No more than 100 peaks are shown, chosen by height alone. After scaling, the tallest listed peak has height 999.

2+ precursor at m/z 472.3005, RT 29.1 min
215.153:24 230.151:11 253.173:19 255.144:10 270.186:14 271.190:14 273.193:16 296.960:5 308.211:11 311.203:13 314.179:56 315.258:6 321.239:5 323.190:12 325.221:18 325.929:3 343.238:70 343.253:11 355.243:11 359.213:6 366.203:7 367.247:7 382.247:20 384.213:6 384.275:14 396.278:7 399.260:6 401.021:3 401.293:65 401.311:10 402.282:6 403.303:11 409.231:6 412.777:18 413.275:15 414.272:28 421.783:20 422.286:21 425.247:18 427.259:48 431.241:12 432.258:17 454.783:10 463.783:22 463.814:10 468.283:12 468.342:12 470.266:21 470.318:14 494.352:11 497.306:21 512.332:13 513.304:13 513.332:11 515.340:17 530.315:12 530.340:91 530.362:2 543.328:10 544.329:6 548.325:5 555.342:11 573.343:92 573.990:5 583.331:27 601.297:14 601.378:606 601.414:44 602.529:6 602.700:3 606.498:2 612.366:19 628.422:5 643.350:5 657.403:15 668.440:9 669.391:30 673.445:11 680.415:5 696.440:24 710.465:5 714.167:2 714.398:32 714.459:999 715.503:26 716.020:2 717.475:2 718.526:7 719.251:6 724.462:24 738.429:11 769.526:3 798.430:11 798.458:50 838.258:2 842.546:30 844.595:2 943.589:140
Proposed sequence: TKIAELLR (99%)
Chemical formula: C42H78N12O12; Calculated mass: 942.5862 Da; Error: +0.2 ppm; Share of listed intensity explained: 64%; Bonds covered: 5 of 7; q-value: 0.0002; Residues whose order the peaks leave open: L6-R8
Peak assignments:
230.151	b2
325.221	b3-H2O
343.238	b3
401.293	y3
412.777	y7-H2O++
414.272	b4
421.783	y7++
422.286	y7++ M+1
427.259	internal-IAEL
463.783	parent-NH3++
512.332	y4-H2O
513.304	y4-NH3
530.340	y4
543.328	b5
544.329	b5 M+1
601.378	y5
696.440	y6-H2O
714.459	y6
842.546	y7

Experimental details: The sample originates from Arabidopsis thaliana. Cleaved with trypsin. Spectra from timsTOF Pro, fragmentation method CID.